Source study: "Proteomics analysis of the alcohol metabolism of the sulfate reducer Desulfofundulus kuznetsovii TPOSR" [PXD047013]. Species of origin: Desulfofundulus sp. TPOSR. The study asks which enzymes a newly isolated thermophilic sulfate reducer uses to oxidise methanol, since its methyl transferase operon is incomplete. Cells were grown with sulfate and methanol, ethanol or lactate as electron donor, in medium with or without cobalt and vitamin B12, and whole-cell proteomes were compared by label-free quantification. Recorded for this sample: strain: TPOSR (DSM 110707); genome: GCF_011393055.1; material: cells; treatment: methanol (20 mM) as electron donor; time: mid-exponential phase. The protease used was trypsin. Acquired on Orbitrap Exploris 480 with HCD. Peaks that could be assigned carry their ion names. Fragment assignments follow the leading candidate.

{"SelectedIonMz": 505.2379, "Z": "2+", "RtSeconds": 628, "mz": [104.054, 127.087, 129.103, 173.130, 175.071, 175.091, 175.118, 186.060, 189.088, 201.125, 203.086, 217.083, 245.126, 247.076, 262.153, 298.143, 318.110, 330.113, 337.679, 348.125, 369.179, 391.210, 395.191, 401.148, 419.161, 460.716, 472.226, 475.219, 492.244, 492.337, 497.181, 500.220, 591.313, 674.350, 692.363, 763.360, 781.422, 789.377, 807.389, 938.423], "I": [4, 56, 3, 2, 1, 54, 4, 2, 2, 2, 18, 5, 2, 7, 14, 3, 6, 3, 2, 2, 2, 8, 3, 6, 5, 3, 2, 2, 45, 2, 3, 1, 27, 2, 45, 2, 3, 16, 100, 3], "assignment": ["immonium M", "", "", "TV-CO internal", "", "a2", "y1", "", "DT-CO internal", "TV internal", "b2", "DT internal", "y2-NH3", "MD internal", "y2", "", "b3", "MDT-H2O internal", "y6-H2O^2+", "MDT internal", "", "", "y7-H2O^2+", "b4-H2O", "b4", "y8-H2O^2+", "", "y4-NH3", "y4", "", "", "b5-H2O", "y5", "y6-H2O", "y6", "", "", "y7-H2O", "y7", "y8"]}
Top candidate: AMDTVTESR (almost certain, 99%)
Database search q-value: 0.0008
From protein: Inosine-5'-monophosphate dehydrogenase (guaB, A0A1M6CIL3)
Residues: 51-59